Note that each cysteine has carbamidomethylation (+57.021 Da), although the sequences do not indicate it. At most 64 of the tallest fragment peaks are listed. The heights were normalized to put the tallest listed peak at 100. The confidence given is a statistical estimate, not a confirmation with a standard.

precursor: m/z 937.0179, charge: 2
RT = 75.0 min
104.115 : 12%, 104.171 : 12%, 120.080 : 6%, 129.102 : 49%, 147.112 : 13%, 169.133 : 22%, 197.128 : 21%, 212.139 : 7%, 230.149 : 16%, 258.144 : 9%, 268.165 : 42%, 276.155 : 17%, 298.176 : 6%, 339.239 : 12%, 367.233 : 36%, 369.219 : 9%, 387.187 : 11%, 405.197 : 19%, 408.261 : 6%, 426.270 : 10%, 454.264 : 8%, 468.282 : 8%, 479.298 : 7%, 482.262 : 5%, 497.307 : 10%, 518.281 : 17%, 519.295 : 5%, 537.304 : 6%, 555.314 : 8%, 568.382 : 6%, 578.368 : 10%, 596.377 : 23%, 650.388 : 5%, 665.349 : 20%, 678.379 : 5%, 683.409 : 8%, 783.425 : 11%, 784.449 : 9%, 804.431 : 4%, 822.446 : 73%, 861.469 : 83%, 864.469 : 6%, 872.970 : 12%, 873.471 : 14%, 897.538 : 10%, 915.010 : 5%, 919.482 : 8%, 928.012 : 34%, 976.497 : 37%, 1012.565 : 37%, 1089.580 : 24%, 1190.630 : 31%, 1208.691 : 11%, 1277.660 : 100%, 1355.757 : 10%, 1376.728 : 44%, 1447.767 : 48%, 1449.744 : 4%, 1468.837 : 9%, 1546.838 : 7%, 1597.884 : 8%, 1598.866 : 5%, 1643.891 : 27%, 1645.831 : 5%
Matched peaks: imm(F) at 120.080, y(1)-H2O at 129.102, y(1) at 147.112, internal PV-CO at 169.133, internal PV at 197.128, b(2)-H2O at 212.139, b(2) at 230.149, y(2)-H2O at 258.144, internal PVA at 268.165, y(2) at 276.155, internal TPV at 298.176, internal PVAV at 367.233, y(3)-H2O at 387.187, y(3) at 405.197, b(4)-H2O at 408.261, b(4) at 426.270, internal PVAVS at 454.264, b(5)-H2O at 479.298, b(5) at 497.307, y(4) at 518.281, b(11)^2+ at 555.314, a(6) at 568.382, b(6)-H2O at 578.368, b(6) at 596.377, y(5) at 665.349, b(13)^2+ at 678.379, b(7) at 683.409, b(8) at 784.449, y(15)^2+ at 822.446, y(7) at 861.469, y(16)^2+ at 872.970, y(16)^2+ isotope at 873.471, b(9) at 897.538, p-H2O^2+ at 928.012, y(8) at 976.497, b(10) at 1012.565, y(9) at 1089.580, y(10) at 1190.630, b(12) at 1208.691, y(11) at 1277.660, b(13) at 1355.757, y(12) at 1376.728, y(13) at 1447.767, b(14) at 1468.837, y(14) at 1546.838, b(15) at 1597.884, y(15) at 1643.891
Peptide matches:
* KTPVAVSTIDPVFIEEK 99%
Modifications: none; Intensity explained: 89%; Bonds covered: 16 of 16; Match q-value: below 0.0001; Stretches of unproven order: none

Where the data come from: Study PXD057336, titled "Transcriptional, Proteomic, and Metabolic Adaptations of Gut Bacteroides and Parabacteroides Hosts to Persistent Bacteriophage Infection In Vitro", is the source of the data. Proteins were cut into peptides with trypsin. These are HCD spectra acquired on Orbitrap Exploris 480.